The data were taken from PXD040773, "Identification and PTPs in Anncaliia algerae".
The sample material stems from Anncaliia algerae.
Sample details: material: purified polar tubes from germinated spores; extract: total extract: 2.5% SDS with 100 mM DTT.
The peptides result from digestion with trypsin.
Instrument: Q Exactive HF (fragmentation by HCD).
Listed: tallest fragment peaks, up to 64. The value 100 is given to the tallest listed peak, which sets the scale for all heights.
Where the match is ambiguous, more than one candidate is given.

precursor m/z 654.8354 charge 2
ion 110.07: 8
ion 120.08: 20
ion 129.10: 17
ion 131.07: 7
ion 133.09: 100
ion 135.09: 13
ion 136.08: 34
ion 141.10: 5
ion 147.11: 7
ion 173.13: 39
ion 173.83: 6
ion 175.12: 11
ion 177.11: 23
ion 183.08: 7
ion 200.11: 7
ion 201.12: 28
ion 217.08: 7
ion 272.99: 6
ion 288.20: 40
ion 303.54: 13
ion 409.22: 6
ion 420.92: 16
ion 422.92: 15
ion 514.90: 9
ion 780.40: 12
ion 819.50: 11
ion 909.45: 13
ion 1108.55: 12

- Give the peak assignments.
  m/z 120.08: imm. F
m/z 173.13: a2
m/z 175.12: y1
m/z 201.12: b2
m/z 288.20: y2
m/z 780.40: y6
m/z 909.45: y7
m/z 1108.55: y9

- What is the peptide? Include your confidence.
    SIAQEFMVDIR	high

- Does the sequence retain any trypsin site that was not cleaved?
  None.